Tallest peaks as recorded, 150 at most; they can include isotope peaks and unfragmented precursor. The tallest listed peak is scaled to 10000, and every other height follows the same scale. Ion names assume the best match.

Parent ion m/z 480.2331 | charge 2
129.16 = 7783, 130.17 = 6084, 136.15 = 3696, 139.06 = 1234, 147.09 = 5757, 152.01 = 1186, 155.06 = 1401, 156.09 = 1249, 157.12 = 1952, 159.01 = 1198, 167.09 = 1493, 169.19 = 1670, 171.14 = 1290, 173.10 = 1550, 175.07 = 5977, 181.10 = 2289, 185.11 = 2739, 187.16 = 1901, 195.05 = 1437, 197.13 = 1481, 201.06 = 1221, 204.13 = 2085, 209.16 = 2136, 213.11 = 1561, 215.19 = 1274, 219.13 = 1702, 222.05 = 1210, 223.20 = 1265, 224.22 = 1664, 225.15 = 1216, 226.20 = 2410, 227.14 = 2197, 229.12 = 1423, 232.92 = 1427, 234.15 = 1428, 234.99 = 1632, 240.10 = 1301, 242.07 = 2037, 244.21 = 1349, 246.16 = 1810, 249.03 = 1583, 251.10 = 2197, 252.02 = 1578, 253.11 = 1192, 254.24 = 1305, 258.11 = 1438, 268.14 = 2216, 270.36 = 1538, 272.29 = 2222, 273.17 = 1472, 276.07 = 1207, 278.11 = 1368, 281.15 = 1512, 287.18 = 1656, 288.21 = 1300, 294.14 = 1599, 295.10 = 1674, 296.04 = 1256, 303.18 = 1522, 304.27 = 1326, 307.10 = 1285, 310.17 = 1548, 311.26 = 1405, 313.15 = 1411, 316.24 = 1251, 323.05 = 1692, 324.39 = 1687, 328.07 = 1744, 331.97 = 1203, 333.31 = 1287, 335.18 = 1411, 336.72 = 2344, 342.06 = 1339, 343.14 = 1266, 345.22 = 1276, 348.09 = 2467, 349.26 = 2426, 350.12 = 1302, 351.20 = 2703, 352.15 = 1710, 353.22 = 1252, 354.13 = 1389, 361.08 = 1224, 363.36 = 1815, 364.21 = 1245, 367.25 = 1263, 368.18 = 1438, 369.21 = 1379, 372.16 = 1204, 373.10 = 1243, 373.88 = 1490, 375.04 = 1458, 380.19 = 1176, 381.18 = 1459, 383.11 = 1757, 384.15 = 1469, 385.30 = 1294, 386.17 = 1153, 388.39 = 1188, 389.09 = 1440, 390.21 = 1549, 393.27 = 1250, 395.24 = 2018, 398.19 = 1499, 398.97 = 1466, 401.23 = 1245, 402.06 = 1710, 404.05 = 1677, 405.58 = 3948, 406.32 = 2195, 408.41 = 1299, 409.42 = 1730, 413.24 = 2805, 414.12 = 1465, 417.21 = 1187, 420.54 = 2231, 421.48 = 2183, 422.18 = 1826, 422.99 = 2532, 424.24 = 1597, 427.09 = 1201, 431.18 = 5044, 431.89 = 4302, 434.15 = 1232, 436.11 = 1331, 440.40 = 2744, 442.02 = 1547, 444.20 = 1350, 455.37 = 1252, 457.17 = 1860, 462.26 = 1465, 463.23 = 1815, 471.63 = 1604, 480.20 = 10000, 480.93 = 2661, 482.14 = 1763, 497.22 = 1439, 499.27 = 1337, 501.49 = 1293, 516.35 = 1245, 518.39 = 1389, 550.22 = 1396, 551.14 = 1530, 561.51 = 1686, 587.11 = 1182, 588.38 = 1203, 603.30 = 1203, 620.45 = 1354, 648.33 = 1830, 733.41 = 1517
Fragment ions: 129.16 y1-H2O, 147.09 y1, 224.22 b2-H2O, 242.07 b2, 294.14 y2, 351.20 y3, 381.18 a3, 422.18 y4, 431.18 precursor-H3PO4²⁺, 440.40 b4-H3PO4, 551.14 y5, 733.41 y7-H3PO4
Assignment: KLS[+79.9663]EAGFK
Reliability: 99%
Modifications: phosphorylation on S3 | Error: -0.9 ppm | Backbone bonds with an ion: 6 of 7 | From protein: WD repeat-containing protein 47 (Wdr47, Q8CGF6) | Taxon: Mus musculus

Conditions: The sample originates from Mus musculus. The mass spectrometer used for acquisition was Orbitrap Fusion Lumos. Fragment tolerance: 0.5 m/z.